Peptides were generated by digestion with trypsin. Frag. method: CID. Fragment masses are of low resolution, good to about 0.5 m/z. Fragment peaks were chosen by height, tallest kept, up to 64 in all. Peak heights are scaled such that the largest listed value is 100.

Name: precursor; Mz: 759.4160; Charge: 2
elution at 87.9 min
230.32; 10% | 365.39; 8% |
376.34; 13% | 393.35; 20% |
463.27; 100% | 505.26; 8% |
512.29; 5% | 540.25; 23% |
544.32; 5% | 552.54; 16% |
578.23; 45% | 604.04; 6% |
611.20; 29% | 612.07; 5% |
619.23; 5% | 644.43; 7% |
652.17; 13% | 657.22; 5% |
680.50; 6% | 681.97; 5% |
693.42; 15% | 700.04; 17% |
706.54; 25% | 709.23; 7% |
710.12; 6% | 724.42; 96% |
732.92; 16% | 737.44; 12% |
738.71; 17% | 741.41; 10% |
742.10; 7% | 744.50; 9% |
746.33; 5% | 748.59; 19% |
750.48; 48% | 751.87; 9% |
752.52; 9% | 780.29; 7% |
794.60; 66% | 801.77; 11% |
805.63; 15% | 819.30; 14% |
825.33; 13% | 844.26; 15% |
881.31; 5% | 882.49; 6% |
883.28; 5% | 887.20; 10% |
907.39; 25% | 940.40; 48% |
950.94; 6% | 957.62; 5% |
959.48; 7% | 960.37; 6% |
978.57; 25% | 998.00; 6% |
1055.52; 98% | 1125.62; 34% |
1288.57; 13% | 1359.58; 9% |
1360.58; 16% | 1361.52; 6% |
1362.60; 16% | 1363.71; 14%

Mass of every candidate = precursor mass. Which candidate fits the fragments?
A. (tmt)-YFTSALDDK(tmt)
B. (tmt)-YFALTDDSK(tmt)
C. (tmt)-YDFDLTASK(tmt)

Best fit: B

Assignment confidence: 0.99
Fragment annotation: 376.34 y1+, 463.27 y2+, 578.23 y3+, 693.42 y4+, 794.60 y5+, 907.39 y6+, 978.57 y7+, 1125.62 y8+, 393.35 b1+, 540.25 b2+, 611.20 b3+, 724.42 b4+, 825.33 b5+, 940.40 b6+, 1055.52 b7+, 706.54 b4-H2O+, 365.39 a1+, 512.29 a2+, 750.48 p-H2O++, 612.07 b3+ 13C